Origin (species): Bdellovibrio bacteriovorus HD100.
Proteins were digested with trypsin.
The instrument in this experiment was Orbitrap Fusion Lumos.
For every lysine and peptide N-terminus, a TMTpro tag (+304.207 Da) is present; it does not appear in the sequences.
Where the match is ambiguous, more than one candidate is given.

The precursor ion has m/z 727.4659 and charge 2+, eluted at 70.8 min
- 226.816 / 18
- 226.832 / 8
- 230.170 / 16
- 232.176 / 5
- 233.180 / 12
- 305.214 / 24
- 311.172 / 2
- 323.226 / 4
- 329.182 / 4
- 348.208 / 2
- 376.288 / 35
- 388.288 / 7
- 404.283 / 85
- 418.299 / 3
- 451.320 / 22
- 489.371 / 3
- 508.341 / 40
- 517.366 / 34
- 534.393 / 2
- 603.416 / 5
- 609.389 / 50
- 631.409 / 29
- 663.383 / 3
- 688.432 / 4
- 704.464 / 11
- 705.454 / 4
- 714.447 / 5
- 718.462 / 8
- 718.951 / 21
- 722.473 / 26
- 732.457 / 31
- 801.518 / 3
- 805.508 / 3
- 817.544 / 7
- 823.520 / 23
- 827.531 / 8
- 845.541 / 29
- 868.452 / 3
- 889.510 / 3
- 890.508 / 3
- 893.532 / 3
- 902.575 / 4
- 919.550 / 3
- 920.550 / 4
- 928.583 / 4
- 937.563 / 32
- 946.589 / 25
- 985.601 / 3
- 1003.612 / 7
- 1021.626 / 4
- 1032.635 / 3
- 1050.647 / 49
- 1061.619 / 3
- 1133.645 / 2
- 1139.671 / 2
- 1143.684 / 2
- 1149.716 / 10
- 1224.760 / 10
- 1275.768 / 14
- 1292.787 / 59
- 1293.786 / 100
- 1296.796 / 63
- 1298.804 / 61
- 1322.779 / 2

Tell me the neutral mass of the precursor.
First m/z − 1.00728, then × 2: 1452.917 Da.

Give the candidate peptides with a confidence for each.
VLNTLTGK, probability 0.99

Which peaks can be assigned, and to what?
m/z 404.28: b1
m/z 609.39: y3
m/z 1050.65: y7
m/z 508.34: y2
m/z 376.29: a1
m/z 517.37: b2
m/z 937.56: y6
m/z 732.46: b4
m/z 631.41: b3
m/z 845.54: b5
m/z 722.47: y4
m/z 946.59: b6
m/z 305.21: intact tag
m/z 823.52: y5
m/z 451.32: y1
m/z 718.95: prec-NH3²⁺
m/z 704.46: y4-H2O
m/z 718.46: prec-H2O²⁺
m/z 827.53: b5-H2O
m/z 1003.61: b7
m/z 817.54: a5
m/z 714.45: b4-H2O
m/z 603.42: a3
m/z 928.58: b6-H2O
m/z 329.18: LNT internal
m/z 1032.64: y7-H2O
m/z 805.51: y5-H2O
m/z 489.37: a2
m/z 919.55: y6-H2O
m/z 985.60: b7-H2O
m/z 311.17: LNT-H2O internal

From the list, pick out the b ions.
b1, b2, b3, b4, b5, b6 and b7.

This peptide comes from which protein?
Aspartokinase (B9G79_15730, A0A1Z3NBR4), residues 354 to 361.